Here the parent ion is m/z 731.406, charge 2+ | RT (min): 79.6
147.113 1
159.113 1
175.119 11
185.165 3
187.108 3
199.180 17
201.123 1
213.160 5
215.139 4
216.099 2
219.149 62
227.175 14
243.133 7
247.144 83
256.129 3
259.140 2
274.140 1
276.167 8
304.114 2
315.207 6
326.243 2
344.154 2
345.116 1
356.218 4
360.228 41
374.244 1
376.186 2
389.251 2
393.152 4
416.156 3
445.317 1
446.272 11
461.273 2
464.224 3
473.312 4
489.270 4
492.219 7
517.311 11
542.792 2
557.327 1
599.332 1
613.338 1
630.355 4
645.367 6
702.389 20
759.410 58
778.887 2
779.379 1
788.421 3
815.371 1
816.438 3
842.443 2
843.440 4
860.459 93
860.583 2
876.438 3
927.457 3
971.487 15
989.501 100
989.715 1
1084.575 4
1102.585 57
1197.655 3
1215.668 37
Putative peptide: FVLLETGGQAGITR
Conf.: almost certain
Calculated mass: 1460.7987 Da; Intensity explained: 90%; Bonds covered: 12 of 13; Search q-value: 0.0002; Stretches of unproven order: F1-V2
Annotation: 175.119 = y1, 185.165 = int. VL-CO, 199.180 = int. LL-CO, 213.160 = int. VL, 215.139 = int. IT, 216.099 = int. TGG, 219.149 = a2, 227.175 = int. LL, 243.133 = int. LE, 247.144 = b2, 259.140 = y2-NH3, 276.167 = y2, 326.243 = int. VLL, 344.154 = int. TGGQ, 356.218 = int. LLE, 360.228 = b3, 389.251 = y3, 445.317 = a4, 446.272 = y4, 473.312 = b4, 517.311 = y5, 542.792 = y11-H2O 2+, 599.332 = y12-H2O 2+, 645.367 = y6, 702.389 = y7, 759.410 = y8, 842.443 = y9-H2O, 860.459 = y9, 971.487 = y10-H2O, 989.501 = y10, 1084.575 = y11-H2O, 1102.585 = y11, 1197.655 = y12-H2O, 1215.668 = y12

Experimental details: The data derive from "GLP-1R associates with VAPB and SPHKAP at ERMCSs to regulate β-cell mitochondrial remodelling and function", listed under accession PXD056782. Taxon: Rattus norvegicus. Recorded for this sample: material: beta cell line (insulinoma cells); extract: anti-FLAG co-immunoprecipitate, on-bead tryptic digest. Cleaved with trypsin. Fragment spectra were generated by HCD and measured on Q Exactive.